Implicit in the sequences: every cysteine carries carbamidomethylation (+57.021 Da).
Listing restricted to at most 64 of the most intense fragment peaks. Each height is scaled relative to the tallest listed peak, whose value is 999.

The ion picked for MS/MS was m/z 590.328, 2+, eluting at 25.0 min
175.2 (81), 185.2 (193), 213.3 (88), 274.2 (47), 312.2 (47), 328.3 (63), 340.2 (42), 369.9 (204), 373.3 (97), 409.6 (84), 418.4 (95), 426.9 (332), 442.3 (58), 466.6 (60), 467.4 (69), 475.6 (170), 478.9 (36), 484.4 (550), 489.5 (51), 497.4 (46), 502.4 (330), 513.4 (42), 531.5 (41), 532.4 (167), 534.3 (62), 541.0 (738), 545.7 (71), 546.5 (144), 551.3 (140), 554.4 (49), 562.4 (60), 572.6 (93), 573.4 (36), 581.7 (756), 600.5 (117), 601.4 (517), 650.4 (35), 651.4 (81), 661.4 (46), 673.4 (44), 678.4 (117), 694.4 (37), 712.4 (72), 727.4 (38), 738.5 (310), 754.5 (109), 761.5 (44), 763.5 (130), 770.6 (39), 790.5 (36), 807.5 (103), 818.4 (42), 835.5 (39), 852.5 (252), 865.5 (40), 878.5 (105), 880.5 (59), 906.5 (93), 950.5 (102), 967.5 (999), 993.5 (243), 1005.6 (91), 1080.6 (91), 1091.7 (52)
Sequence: VLDNHVEVVR
How sure: 0.99
Mods: none; Elemental formula: C51H86N16O16; Monoisotopic mass: 1178.6408 Da; Share of listed intensity explained: 72%; Neutral mass: 1178.641 Da; Residues whose order the peaks leave open: none
Peak annotations: 967.5 (y8); 581.7 (prec-H2O++); 541.0 (y9++); 484.4 (y8++); 601.4 (y5); 426.9 (y7++); 502.4 (y4); 738.5 (y6); 852.5 (y7); 369.9 (y6++); 185.2 (a2); 551.3 (a5); 678.4 (b6); 878.5 (a8); 807.5 (b7); 950.5 (y8-NH3); 373.3 (y3); 906.5 (b8); 1080.6 (y9); 1005.6 (b9); 213.3 (b2); 175.2 (y1); 328.3 (b3); 562.4 (b5-NH3); 442.3 (b4); 274.2 (y2); 661.4 (b6-NH3); 835.5 (y7-NH3); 790.5 (b7-NH3); 650.4 (a6)

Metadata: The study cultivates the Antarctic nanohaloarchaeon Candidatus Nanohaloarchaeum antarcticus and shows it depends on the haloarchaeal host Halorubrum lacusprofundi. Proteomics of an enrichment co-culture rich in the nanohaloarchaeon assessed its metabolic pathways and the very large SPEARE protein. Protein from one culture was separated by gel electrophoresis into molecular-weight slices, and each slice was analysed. Conditions of this sample: run type: fraction series; organism: Candidatus Nanohaloarchaeum antarcticus with Halorubrum lacusprofundi (enrichment co-culture); material: cells (whole cell protein extract); extract: SDS-PAGE gel slice, in-gel trypsin digest; fraction: gel slice 95-175 kDa. Enzyme used for proteolysis: trypsin. Instrument of acquisition: Orbitrap Fusion Lumos. Fragment masses are of low resolution, good to about 0.5 m/z.